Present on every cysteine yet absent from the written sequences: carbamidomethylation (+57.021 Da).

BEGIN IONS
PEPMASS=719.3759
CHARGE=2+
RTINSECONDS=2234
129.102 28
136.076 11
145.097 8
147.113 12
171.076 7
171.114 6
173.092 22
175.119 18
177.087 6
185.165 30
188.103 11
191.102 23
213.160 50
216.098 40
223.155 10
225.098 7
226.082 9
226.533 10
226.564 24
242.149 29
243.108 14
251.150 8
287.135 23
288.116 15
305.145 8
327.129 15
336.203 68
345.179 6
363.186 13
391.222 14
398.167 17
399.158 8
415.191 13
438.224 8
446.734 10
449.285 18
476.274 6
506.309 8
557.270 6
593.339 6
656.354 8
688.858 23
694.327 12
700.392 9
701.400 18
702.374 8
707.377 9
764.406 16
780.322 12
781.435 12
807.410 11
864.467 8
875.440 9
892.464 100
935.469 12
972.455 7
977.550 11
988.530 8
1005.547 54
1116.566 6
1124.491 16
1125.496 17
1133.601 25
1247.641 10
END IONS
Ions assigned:
- y2+ +TA, 191.102
- y3+ +N, 305.145
- b3+ +VVH, 336.203
- b4+ +I, 449.285
- b5+ +G, 506.309
- b6+ +S, 593.339
- b7+ +N, 707.377
- b8+ +G, 764.406
- b9+ +Q, 892.464
- b9++, 446.734
- b10+ +I, 1005.547
- b11+ +Q, 1133.601
- b12+ +N, 1247.641
- y2-H2O+, 173.092
- y3-H2O+, 287.135
- y3-NH3+, 288.116
- y4-H2O+, 415.191
- b9-NH3+, 875.440
- b9-NH3++, 438.224
- b10-NH3+, 988.530
- b11-NH3+, 1116.566
- a9+, 864.467
- a10+, 977.550
- int IG, 171.114
- int NT-CO, 188.103
- int NT, 216.098
- int HI-CO, 223.155
- int QI, 242.149
- int QN, 243.108
- int HI, 251.150
Match: VVHIGSNGQIQNTA
Confidence in the match: 99%
PTMs: none; Chemical formula: C60H100N20O21; Monoisotopic mass: 1436.7372 Da; Precursor mass error: +0.0 ppm; Protein match: Flagellin (Ferpe_1849, H9UEF6); Position in protein: 191-204; Precursor neutral mass: 1436.737 Da; Termini: one end was not made by the enzyme; Order not fixed by the main ion series: V1-H3, T13-A14

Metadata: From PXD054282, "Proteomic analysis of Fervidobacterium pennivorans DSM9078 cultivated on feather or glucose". The sample analysed here came from Fervidobacterium pennivorans DSM 9078. Recorded for this sample: strain: DSM 9078; genome: CP003260. Digested with trypsin. These spectra were measured on Orbitrap Exploris 480.